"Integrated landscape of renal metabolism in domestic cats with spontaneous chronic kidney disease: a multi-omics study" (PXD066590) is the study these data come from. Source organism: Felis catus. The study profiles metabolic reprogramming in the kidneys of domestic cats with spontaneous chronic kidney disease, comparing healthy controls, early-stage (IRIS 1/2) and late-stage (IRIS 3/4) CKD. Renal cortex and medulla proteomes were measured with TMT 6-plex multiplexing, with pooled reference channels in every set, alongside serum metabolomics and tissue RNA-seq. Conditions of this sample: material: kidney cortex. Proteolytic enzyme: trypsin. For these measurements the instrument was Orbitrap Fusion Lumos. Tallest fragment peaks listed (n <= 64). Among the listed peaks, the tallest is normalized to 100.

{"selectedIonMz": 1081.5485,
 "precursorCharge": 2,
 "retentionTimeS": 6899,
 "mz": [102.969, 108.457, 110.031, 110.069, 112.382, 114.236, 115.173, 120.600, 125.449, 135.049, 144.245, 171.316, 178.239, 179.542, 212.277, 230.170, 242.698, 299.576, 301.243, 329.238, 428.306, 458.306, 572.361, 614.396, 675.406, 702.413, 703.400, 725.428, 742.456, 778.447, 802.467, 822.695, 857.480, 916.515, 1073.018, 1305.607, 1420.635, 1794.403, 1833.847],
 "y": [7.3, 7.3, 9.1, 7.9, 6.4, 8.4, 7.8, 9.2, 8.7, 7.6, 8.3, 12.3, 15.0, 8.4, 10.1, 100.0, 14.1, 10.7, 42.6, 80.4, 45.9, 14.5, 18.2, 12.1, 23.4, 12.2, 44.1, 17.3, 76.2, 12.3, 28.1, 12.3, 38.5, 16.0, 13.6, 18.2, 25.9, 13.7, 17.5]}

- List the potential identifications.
  (tmt)-VVSGMVNC(cam)NDDQGVLLGR
Certainty: 0.99

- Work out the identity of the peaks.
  [(230.170, "tag ion"), (301.243, "a(1)+"), (329.238, "b(1)+"), (428.306, "b(2)+"), (458.306, "y(4)+"), (572.361, "b(4)+"), (614.396, "y(6)+"), (675.406, "a(5)+"), (703.400, "b(5)+"), (725.428, "y(7)-NH3+"), (742.456, "y(7)+"), (802.467, "b(6)+"), (857.480, "y(8)+"), (916.515, "b(7)+"), (1305.607, "b(10)+"), (1420.635, "b(11)+"), (1833.847, "y(17)+")]